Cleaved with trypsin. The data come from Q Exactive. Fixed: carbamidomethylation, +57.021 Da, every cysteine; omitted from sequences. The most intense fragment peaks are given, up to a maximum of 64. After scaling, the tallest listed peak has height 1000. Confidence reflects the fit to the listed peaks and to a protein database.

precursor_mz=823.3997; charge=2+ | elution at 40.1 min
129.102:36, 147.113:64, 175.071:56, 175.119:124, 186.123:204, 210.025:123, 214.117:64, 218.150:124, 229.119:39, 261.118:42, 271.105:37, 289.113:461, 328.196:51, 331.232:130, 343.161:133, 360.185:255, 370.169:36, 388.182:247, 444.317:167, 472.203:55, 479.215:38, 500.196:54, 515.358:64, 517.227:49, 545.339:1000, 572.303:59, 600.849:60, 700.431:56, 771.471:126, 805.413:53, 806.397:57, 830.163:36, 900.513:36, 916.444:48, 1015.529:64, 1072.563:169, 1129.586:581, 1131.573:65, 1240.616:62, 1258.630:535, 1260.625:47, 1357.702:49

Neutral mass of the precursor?
1644.785 Da; that is (m/z − 1.00728) times 2.

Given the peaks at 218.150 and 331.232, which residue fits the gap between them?
Observed 113.082, residue mass 113.084, matched to leucine or isoleucine (L/I).

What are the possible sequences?
SSNVEGGDEANAALLAK (confidence 90%)

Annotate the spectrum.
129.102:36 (y1-H2O), 147.113:64 (y1), 175.071:56 (b2), 175.119:124 (?), 186.123:204 (internal NV-CO), 210.025:123 (?), 214.117:64 (internal NV), 218.150:124 (y2), 229.119:39 (internal VE), 261.118:42 (a3), 271.105:37 (b3-H2O), 289.113:461 (b3), 328.196:51 (?), 331.232:130 (y3), 343.161:133 (internal NVE), 360.185:255 (a4), 370.169:36 (b4-H2O), 388.182:247 (b4), 444.317:167 (y4), 472.203:55 (?), 479.215:38 (?), 500.196:54 (b5-NH3), 515.358:64 (y5), 517.227:49 (b5), 545.339:1000 (?), 572.303:59 (?), 600.849:60 (?), 700.431:56 (y7), 771.471:126 (y8), 805.413:53 (?), 806.397:57 (?), 830.163:36 (?), 900.513:36 (y9), 916.444:48 (?), 1015.529:64 (y10), 1072.563:169 (y11), 1129.586:581 (y12), 1131.573:65 (?), 1240.616:62 (y13-H2O), 1258.630:535 (y13), 1260.625:47 (?), 1357.702:49 (y14)

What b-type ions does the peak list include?
b2, b3, b4 and b5.

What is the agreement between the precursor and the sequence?
The error is -6.5 ppm, given a calculated m/z of 823.4050.

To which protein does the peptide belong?
SIS domain-containing protein (RAM_14580, A0A9R0NVG4), residues 217 to 233.

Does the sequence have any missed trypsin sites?
Missed cleavages: none.